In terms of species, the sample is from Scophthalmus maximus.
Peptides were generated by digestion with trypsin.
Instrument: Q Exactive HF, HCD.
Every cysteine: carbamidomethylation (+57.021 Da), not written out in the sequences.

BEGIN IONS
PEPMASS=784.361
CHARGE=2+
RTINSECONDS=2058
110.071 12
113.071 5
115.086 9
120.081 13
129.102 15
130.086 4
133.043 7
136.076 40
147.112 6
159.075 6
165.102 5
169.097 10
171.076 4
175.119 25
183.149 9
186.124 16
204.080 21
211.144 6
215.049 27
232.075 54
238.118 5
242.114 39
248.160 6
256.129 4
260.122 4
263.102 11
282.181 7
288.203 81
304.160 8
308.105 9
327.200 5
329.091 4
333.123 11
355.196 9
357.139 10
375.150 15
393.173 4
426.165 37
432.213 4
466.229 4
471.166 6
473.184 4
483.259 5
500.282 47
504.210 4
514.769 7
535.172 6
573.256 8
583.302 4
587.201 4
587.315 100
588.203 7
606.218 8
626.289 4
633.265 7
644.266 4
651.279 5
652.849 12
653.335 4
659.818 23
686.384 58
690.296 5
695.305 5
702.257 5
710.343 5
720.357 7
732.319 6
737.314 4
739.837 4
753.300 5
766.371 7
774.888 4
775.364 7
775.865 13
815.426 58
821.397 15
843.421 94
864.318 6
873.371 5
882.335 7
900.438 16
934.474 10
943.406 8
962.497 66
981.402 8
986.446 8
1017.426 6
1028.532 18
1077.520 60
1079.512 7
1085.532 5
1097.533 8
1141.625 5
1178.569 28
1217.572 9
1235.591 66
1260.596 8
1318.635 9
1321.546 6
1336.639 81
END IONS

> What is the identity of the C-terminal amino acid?
Residue: arginine (R).

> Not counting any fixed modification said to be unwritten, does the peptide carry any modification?
No reportable modification.

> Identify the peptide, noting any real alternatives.
1) ACTGTDFEVSPDLR (probable, 90%)

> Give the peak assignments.
587.315 is y5, 288.203 is y2, 1336.639 is y12, 1235.591 is y11, 962.497 is y8, 1077.520 is y9, 815.426 is y7, 686.384 is y6, 232.075 is b2, 500.282 is y4, 242.114 is internal TGT-H2O, 1178.569 is y10, 175.119 is y1, 659.818 is y12-H2O(2+), 204.080 is a2, 375.150 is internal TGTD, 120.081 is Imm-F, 333.123 is b3, 263.102 is internal DF, 1217.572 is y11-H2O, 1318.635 is y12-H2O, 606.218 is b6, 981.402 is b9, 133.043 is Imm-C(cam), 882.335 is b8, 588.203 is b6-H2O, 159.075 is internal TG, 864.318 is b8-H2O, 483.259 is y4-NH3, 473.184 is b5-H2O, 739.837 is y13-H2O(2+), 260.122 is internal TGT

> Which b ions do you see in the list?
b2, b3, b6, b8 and b9.

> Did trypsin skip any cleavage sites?
No missed sites.

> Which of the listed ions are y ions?
y1, y2, y4, y5, y6, y7, y8, y9, y10, y11 and y12.

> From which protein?
Succinyl-CoA:3-ketoacid-coenzyme A transferase (SMAX5B_010473, A0A2U9BUJ7), residues 509 to 522 (other genes whose proteins hold it: 2).